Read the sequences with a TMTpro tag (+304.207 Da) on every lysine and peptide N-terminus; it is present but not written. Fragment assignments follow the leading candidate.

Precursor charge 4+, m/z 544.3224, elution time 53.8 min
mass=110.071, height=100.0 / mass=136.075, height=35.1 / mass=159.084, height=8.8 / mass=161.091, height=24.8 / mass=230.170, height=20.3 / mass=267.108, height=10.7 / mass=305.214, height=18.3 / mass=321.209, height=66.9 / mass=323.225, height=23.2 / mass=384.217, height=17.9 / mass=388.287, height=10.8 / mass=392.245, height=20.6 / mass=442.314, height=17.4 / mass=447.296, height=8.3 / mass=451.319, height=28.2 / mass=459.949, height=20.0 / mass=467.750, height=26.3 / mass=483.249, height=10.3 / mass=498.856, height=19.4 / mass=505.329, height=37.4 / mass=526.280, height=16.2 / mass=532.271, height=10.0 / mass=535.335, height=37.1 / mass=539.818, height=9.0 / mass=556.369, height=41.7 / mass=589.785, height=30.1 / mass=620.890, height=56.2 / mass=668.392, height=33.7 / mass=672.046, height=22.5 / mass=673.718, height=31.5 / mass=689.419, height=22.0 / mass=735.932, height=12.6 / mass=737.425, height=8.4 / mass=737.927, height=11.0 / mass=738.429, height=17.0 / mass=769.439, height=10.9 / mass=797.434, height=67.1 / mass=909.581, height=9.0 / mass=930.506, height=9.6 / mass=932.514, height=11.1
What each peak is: 110.071 -> immonium H | 797.434 -> b4 | 620.890 -> y5++ | 556.369 -> y4++ | 505.329 -> b2 | 136.075 -> immonium Y | 668.392 -> b3 | 589.785 -> b7++ | 451.319 -> y1 | 467.750 -> b5++ | 689.419 -> y6++ | 392.245 -> b1 | 459.949 -> y6+++ | 498.856 -> y3++ | 305.214 -> whole tag | 442.314 -> y2++ | 769.439 -> a4 | 267.108 -> EH internal | 532.271 -> b6++ | 539.818 -> prec-H2O++++
Putative IDs:
  SIYEHEDIKK (0.99)
Mods: only the fixed ones | Elemental formula: C80[13C]21H163N17[15N]6O28 | Mass error: +1.9 ppm | Matched intensity: 62% | Bonds covered: 9 of 9 | Protein match: DNA replication licensing factor MCM4 (MCM4, P33991) | Location: 469-478 | Peptide ends: one end was not made by the enzyme | Stretches of unproven order: none

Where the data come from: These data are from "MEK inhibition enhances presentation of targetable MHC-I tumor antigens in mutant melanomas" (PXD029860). Sample source (organism): Homo sapiens. Sample details: strain: SK-MEL-28; material: melanoma cells. Proteolytic enzyme: trypsin. MS/MS on Orbitrap Exploris 480, fragmentation by HCD.